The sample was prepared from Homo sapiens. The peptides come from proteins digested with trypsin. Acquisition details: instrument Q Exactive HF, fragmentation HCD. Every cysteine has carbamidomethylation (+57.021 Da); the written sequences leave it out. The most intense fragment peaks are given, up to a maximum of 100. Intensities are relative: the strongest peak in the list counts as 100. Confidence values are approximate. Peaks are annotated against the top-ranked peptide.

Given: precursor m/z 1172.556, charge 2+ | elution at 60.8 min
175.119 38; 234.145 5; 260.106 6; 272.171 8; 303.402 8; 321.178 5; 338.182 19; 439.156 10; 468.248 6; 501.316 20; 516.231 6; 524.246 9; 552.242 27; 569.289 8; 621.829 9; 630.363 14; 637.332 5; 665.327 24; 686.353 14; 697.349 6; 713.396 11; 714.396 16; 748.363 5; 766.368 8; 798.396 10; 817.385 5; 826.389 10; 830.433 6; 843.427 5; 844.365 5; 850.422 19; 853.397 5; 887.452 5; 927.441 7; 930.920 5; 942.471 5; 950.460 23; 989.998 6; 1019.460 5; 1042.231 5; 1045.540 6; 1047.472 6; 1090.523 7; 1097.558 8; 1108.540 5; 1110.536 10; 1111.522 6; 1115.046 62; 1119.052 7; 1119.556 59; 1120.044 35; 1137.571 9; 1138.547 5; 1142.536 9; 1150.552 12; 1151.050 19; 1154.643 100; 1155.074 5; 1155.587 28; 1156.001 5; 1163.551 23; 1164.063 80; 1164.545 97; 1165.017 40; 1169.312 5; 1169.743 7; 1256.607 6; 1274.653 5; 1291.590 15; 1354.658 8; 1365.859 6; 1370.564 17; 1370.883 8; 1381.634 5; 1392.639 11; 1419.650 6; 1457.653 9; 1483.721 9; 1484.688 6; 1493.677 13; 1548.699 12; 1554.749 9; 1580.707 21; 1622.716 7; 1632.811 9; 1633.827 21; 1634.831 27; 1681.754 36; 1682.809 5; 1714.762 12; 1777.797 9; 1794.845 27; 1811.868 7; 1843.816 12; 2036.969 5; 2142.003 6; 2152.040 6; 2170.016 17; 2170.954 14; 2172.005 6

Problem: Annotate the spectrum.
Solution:
y1 +R	175.119
y4 +QVV	501.316
y5 +E	630.363
y7 +QE	887.452
y10²⁺ +QAR	621.829
y11²⁺ +E	686.353
y14²⁺ +QAE	850.422
y16²⁺ +AE	950.460
y19²⁺ +VTE	1115.046
b5	516.231
b8 +EQA	844.365
b13	1457.653
b15 +QE	1714.762
b16 +E	1843.816
b19 +QVV	2170.016
y9-NH3	1097.558
y11-NH3	1354.658
y12-NH3	1483.721
y13-NH3	1554.749
y14-NH3	1682.809
y15-NH3	1811.868
a19	2142.003
precursor-H2O²⁺	1163.551
precursor-NH3²⁺	1164.063

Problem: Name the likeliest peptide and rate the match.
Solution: DVTEAEQAEEQARQEEQVVR (confidence 99%)

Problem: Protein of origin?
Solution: Transducin beta-like protein 3 (TBL3, Q12788), residues 634 to 653.

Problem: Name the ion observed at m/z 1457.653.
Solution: The ion at m/z 1457.653 is b13, corresponding to the first 13 residues (DVTEAEQAEEQAR), charge 1+.

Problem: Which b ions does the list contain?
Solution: b5, b8, b13, b15, b16 and b19.

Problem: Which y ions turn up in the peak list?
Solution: y1, y4, y5, y7, y10, y11, y14, y16 and y19.